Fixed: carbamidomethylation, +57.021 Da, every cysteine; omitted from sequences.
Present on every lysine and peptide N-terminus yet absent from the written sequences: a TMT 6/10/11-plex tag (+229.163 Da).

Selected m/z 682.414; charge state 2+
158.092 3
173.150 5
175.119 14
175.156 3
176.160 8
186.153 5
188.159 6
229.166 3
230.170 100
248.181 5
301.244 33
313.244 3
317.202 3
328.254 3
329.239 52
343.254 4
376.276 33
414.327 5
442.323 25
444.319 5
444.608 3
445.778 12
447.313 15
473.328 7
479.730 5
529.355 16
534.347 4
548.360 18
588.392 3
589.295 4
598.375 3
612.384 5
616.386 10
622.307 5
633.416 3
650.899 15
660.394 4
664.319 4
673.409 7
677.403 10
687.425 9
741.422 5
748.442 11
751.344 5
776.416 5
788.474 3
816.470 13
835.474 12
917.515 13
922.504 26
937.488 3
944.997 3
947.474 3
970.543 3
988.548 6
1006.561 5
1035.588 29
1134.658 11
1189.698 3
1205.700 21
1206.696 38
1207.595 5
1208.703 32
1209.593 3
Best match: VLSSAETAK [99%]
Formula: C54[13C]8H108N12[15N]2O19
Monoisotopic mass: 1362.8124 Da
Matched intensity: 62%
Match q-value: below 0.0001
Protein's organism: Rattus norvegicus
Order not fixed by the main ion series: none
Explained peaks:
158.092 3 ?
173.150 5 ?
175.119 14 ?
175.156 3 ?
176.160 8 ?
186.153 5 ?
188.159 6 ?
229.166 3 ?
230.170 100 intact tag
248.181 5 ?
301.244 33 a1
313.244 3 ?
317.202 3 ?
328.254 3 ?
329.239 52 b1
343.254 4 ?
376.276 33 y1
414.327 5 a2
442.323 25 b2
444.319 5 ?
444.608 3 ?
445.778 12 ?
447.313 15 y2
473.328 7 ?
479.730 5 ?
529.355 16 b3
534.347 4 ?
548.360 18 y3
588.392 3 a4
589.295 4 ?
598.375 3 b4-H2O
612.384 5 ?
616.386 10 b4
622.307 5 ?
633.416 3 ?
650.899 15 ?
660.394 4 ?
664.319 4 ?
673.409 7 prec-H2O 2+
677.403 10 y4
687.425 9 b5
741.422 5 ?
748.442 11 y5
751.344 5 ?
776.416 5 ?
788.474 3 a6
816.470 13 b6
835.474 12 y6
917.515 13 b7
922.504 26 y7
937.488 3 ?
944.997 3 ?
947.474 3 ?
970.543 3 b8-H2O
988.548 6 b8
1006.561 5 ?
1035.588 29 y8
1134.658 11 ?
1189.698 3 ?
1205.700 21 ?
1206.696 38 ?
1207.595 5 ?
1208.703 32 ?
1209.593 3 ?

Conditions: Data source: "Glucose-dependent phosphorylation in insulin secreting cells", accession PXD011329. Derived from Rattus norvegicus. Sample details: strain: INS-1E; material: cell lysate; medium: Krebs-Ringer bicarbonate HEPES buffer; multiplexed conditions: high glucose 16.7 mM and low glucose 2.5 mM at 5, 30 and 60 min. The digestion used trypsin. What were the spectra measured on? LTQ Orbitrap Elite.